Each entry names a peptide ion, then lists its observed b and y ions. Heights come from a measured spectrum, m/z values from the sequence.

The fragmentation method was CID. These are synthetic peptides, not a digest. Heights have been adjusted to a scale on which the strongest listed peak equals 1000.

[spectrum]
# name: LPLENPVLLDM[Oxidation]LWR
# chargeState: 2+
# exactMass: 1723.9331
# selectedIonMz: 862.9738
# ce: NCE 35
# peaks
324.23 / 29 <b3>
361.20 / 39 <y2>
453.27 / 97 <b4>
474.28 / 35 <y3>
531.29 / 1 <y8²⁺>
567.31 / 243 <b5>
579.82 / 32 <y9²⁺>
621.32 / 184 <y4>
636.84 / 23 <y10²⁺>
664.37 / 13 <b6>
701.36 / 4 <y11²⁺>
736.34 / 278 <y5>
757.91 / 13 <y12²⁺>
763.43 / 107 <b7>
806.43 / 327 <y13²⁺>
849.43 / 228 <y6>
876.52 / 80 <b8>
962.51 / 257 <y7>
989.60 / 102 <b9>
1061.58 / 69 <y8>
1104.63 / 121 <b10>
1158.63 / 1000 <y9>
1251.67 / 18 <b11>
1272.68 / 365 <y10>
1364.75 / 28 <b12>
1401.72 / 132 <y11>
1514.80 / 65 <y12>
1550.83 / 25 <b13>
1611.86 / 2 <y13>

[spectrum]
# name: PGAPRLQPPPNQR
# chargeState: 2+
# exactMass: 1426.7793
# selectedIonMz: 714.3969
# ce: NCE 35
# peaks
226.12 / 33 <b3>
296.68 / 13 <b6²⁺>
303.18 / 44 <y2>
323.17 / 32 <b4>
354.69 / 33 <y6²⁺>
360.71 / 14 <b7²⁺>
409.24 / 22 <b8²⁺>
417.22 / 19 <y3>
457.76 / 20 <b9²⁺>
475.26 / 22 <y8²⁺>
479.27 / 141 <b5>
506.29 / 24 <b10²⁺>
514.27 / 184 <y4>
553.31 / 59 <y9²⁺>
563.31 / 67 <b11²⁺>
592.36 / 212 <b6>
601.84 / 178 <y10²⁺>
611.33 / 135 <y5>
627.34 / 90 <b12²⁺>
637.36 / 79 <y11²⁺>
665.87 / 258 <y12²⁺>
708.38 / 1000 <y6>
720.42 / 564 <b7>
817.47 / 82 <b8>
836.44 / 212 <y7>
914.52 / 62 <b9>
949.52 / 326 <y8>
1011.57 / 15 <b10>
1125.62 / 111 <b11>
1253.67 / 185 <b12>
1273.71 / 4 <y11>
1330.73 / 4 <y12>

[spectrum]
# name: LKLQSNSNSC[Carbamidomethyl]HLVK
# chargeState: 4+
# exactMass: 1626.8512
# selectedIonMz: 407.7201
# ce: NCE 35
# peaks
147.11 / 50 <y1>
166.11 / 5 <y4³⁺>
178.14 / 1 <b3²⁺>
180.14 / 8 <y3²⁺>
219.46 / 14 <y5³⁺>
242.17 / 106 <b4²⁺>
242.19 / 106 <b2>
246.18 / 29 <y2>
248.47 / 17 <y6³⁺>
248.67 / 17 <y4²⁺>
285.68 / 25 <b5²⁺>
286.48 / 16 <y7³⁺>
315.49 / 56 <y8³⁺>
328.68 / 29 <y5²⁺>
342.71 / 41 <b6²⁺>
353.51 / 74 <y9³⁺>
355.27 / 55 <b3>
359.27 / 164 <y3>
372.20 / 128 <y6²⁺>
382.52 / 44 <y10³⁺>
386.22 / 95 <b7²⁺>
425.20 / 38 <y11³⁺>
429.22 / 136 <y7²⁺>
443.24 / 35 <b8²⁺>
461.57 / 45 <b12³⁺>
462.90 / 300 <y12³⁺>
472.73 / 299 <y8²⁺>
483.33 / 1000 <b4>
486.76 / 31 <b9²⁺>
494.59 / 163 <b13³⁺>
496.32 / 52 <y4>
505.60 / 744 <y13³⁺>
529.76 / 88 <y9²⁺>
566.77 / 3 <b10²⁺>
570.36 / 21 <b5>
573.27 / 247 <y10²⁺>
635.30 / 18 <b11²⁺>
637.30 / 19 <y11²⁺>
656.35 / 26 <y5>
684.40 / 18 <b6>
691.85 / 37 <b12²⁺>
693.84 / 15 <y12²⁺>
741.38 / 1 <b13²⁺>
743.39 / 17 <y6>
771.44 / 4 <b7>
857.43 / 3 <y7>
944.46 / 1 <y8>

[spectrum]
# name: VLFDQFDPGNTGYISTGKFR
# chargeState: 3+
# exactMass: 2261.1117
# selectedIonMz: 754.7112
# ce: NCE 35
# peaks
213.16 / 11 <b2>
254.16 / 1 <y4²⁺>
304.68 / 10 <y5²⁺>
322.19 / 14 <y2>
348.20 / 10 <y6²⁺>
360.23 / 22 <b3>
450.28 / 4 <y3>
475.26 / 54 <b4>
486.27 / 9 <y8²⁺>
507.30 / 23 <y4>
514.78 / 14 <y9²⁺>
565.30 / 26 <y10²⁺>
603.31 / 77 <b5>
608.35 / 48 <y5>
622.33 / 35 <y11²⁺>
650.84 / 30 <y12²⁺>
695.38 / 44 <y6>
699.36 / 1000 <y13²⁺>
750.38 / 1 <b6>
808.47 / 24 <y7>
830.41 / 623 <y15²⁺>
865.41 / 106 <b7>
894.44 / 225 <y16²⁺>
951.95 / 418 <y17²⁺>
962.46 / 122 <b8>
971.53 / 24 <y8>
1019.48 / 289 <b9>
1025.49 / 804 <y18²⁺>
1028.55 / 25 <y9>
1044.51 / 22 <b19²⁺>
1129.60 / 8 <y10>
1133.53 / 7 <b10>
1234.57 / 1 <b11>
1243.64 / 5 <y11>
1291.60 / 4 <b12>
1300.66 / 1 <y12>
1397.72 / 25 <y13>
1454.66 / 5 <b13>
1512.74 / 1 <y14>
1659.81 / 1 <y15>

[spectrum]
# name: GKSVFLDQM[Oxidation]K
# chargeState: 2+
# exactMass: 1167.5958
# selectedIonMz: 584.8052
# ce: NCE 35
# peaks
186.12 / 213 <b2>
273.16 / 63 <b3>
294.15 / 43 <y2>
372.22 / 173 <b4>
374.21 / 8 <b7²⁺>
399.20 / 8 <y6²⁺>
422.21 / 340 <y3>
438.23 / 7 <b8²⁺>
492.25 / 11 <y8²⁺>
519.29 / 122 <b5>
537.23 / 376 <y4>
556.29 / 34 <y9²⁺>
632.38 / 211 <b6>
650.32 / 367 <y5>
747.40 / 769 <b7>
797.39 / 884 <y6>
875.46 / 42 <b8>
896.45 / 366 <y7>
983.49 / 1000 <y8>
1022.50 / 120 <b9>

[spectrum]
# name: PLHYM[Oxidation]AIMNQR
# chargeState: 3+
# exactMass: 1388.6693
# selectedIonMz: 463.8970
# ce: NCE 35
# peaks
175.12 / 28 <y1>
209.11 / 6 <y3²⁺>
211.14 / 14 <b2>
256.14 / 15 <b4²⁺>
274.63 / 75 <y4²⁺>
303.18 / 46 <y2>
329.65 / 103 <b5²⁺>
331.18 / 46 <y5²⁺>
348.20 / 40 <b3>
365.17 / 264 <b6²⁺>
366.69 / 14 <y6²⁺>
417.22 / 299 <y3>
421.72 / 197 <b7²⁺>
440.21 / 57 <y7²⁺>
487.24 / 55 <b8²⁺>
511.27 / 35 <b4>
521.74 / 76 <y8²⁺>
544.26 / 19 <b9²⁺>
548.26 / 1000 <y4>
590.27 / 23 <y9²⁺>
608.29 / 11 <b10²⁺>
646.82 / 33 <y10²⁺>
658.30 / 32 <b5>
661.35 / 91 <y5>
729.34 / 255 <b6>
732.38 / 69 <y6>
842.42 / 88 <b7>
879.42 / 2 <y7>
973.46 / 1 <b8>
1042.48 / 1 <y8>

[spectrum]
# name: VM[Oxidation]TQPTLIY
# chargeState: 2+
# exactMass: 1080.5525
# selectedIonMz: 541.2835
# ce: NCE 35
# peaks
182.08 / 555 <y1>
247.11 / 236 <b2>
295.17 / 627 <y2>
348.16 / 6 <b3>
408.25 / 10 <y3>
476.22 / 18 <b4>
509.30 / 83 <y4>
573.27 / 5 <b5>
606.35 / 1 <y5>
674.32 / 72 <b6>
734.41 / 10 <y6>
787.40 / 175 <b7>
835.46 / 9 <y7>
900.49 / 1000 <b8>
982.49 / 2 <y8>

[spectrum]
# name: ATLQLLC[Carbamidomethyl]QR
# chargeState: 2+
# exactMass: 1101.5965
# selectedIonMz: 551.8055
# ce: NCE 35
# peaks
173.09 / 19 <b2>
175.12 / 57 <y1>
286.18 / 42 <b3>
288.65 / 18 <y4²⁺>
303.18 / 168 <y2>
345.19 / 3 <y5²⁺>
409.22 / 106 <y6²⁺>
414.23 / 198 <b4>
463.21 / 1000 <y3>
465.76 / 564 <y7²⁺>
516.29 / 68 <y8²⁺>
527.32 / 289 <b5>
576.29 / 756 <y4>
640.40 / 460 <b6>
689.38 / 575 <y5>
800.43 / 126 <b7>
817.43 / 332 <y6>
928.49 / 93 <b8>
930.52 / 65 <y7>

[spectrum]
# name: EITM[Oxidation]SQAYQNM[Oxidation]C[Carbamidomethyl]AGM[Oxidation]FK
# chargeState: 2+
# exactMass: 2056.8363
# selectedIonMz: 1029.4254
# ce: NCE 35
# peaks
294.18 / 32 <y2>
344.18 / 7 <b3>
441.22 / 64 <y3>
491.22 / 19 <b4>
495.70 / 2 <y8²⁺>
498.24 / 324 <y4>
569.28 / 190 <y5>
578.25 / 35 <b5>
641.26 / 12 <y10²⁺>
676.78 / 9 <y11²⁺>
706.31 / 106 <b6>
729.31 / 302 <y6>
740.80 / 13 <y12²⁺>
777.34 / 203 <b7>
784.32 / 105 <y13²⁺>
857.84 / 270 <y14²⁺>
876.34 / 425 <y7>
908.36 / 835 <y15²⁺>
940.41 / 246 <b8>
990.38 / 865 <y8>
1068.47 / 184 <b9>
1118.44 / 803 <y9>
1182.51 / 82 <b10>
1281.51 / 1000 <y10>
1329.54 / 118 <b11>
1352.54 / 712 <y11>
1480.60 / 140 <y12>
1489.58 / 57 <b12>
1560.61 / 126 <b13>
1567.63 / 219 <y13>
1617.63 / 21 <b14>
1714.67 / 4 <y14>
1764.67 / 90 <b15>
1815.72 / 8 <y15>

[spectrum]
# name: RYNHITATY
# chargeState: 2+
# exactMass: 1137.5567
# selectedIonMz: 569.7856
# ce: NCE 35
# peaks
182.08 / 49 <y1>
283.13 / 299 <y2>
286.14 / 30 <b4²⁺>
320.17 / 12 <b2>
342.68 / 89 <b5²⁺>
354.17 / 38 <y3>
393.21 / 262 <b6²⁺>
428.72 / 500 <b7²⁺>
434.21 / 45 <b3>
455.21 / 102 <y4>
479.25 / 1000 <b8²⁺>
684.36 / 724 <b5>
705.36 / 32 <y6>
785.41 / 219 <b6>
819.40 / 9 <y7>
856.44 / 312 <b7>
957.49 / 29 <b8>
982.46 / 2 <y8>

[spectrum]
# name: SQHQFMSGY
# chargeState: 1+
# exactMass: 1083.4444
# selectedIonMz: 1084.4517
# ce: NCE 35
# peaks
326.13 / 3 <y3>
353.16 / 43 <b3>
457.18 / 16 <y4>
481.22 / 347 <b4>
604.24 / 16 <y5>
628.28 / 569 <b5>
732.30 / 125 <y6>
759.32 / 896 <b6>
846.36 / 578 <b7>
869.36 / 1000 <y7>
903.38 / 456 <b8>
997.42 / 5 <y8>

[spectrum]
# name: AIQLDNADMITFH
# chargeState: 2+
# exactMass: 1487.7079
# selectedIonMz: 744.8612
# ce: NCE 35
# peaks
303.15 / 73 <y2>
313.19 / 401 <b3>
404.19 / 508 <y3>
426.27 / 111 <b4>
517.28 / 288 <y4>
541.30 / 97 <b5>
648.32 / 212 <y5>
652.80 / 778 <y11²⁺>
655.34 / 55 <b6>
709.34 / 331 <y12²⁺>
726.38 / 1000 <b7>
763.34 / 474 <y6>
834.38 / 346 <y7>
841.41 / 37 <b8>
948.42 / 472 <y8>
972.45 / 174 <b9>
1063.45 / 587 <y9>
1085.53 / 828 <b10>
1176.54 / 618 <y10>
1186.58 / 69 <b11>
1304.59 / 27 <y11>